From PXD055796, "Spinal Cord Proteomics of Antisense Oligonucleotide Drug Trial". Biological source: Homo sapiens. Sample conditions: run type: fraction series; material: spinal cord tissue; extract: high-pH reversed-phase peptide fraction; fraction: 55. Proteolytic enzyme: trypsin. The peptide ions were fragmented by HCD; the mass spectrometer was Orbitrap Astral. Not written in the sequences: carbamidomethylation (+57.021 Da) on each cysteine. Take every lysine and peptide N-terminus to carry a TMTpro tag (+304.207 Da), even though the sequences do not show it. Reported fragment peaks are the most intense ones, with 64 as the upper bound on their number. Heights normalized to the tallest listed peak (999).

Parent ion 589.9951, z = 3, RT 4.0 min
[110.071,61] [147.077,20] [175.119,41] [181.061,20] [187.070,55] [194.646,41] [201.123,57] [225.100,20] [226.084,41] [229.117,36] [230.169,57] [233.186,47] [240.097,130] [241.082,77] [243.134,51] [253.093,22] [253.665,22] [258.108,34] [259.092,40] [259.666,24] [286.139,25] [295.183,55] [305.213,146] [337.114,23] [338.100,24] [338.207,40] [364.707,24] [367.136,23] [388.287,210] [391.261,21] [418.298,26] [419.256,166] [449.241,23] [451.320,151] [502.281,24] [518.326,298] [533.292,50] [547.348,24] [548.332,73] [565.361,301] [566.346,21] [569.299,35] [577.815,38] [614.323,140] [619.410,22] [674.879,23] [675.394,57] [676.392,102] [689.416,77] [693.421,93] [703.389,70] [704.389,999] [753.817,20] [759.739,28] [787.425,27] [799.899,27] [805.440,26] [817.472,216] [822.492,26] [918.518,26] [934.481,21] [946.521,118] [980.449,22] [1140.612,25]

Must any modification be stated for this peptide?
No, there is none to report.

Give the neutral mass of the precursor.
1766.963 Da, where the mass equals 3 times (m/z − 1.00728).

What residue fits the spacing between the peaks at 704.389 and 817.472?
Difference 113.083, in line with leucine or isoleucine (L/I) (residue mass 113.084).

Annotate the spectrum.
451.320  y1 +K
565.361  y2 +N
693.421  y3 +Q
419.256  b1 +N
518.326  b2 +V
704.389  b4 +AD
817.472  b5 +L
946.521  b6 +E
547.348  y2-H2O
548.332  y2-NH3
676.392  y3-NH3
805.440  y4-NH3
934.481  y5-NH3
391.261  a1
918.518  a6
187.070  int(AD)
201.123  int(DL-CO)
229.117  int(DL)
240.097  int(EQ-H2O)
241.082  int(EE-H2O)
243.134  int(LE)
258.108  int(EQ)
259.092  int(EE)
286.139  int(VAD)
305.213  cleaved tag

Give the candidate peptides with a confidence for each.
NVADLEEQNK
Confidence in the match: 99%

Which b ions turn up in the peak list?
b1, b2, b4, b5 and b6.

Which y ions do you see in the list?
y1, y2 and y3.

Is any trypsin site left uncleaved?
No.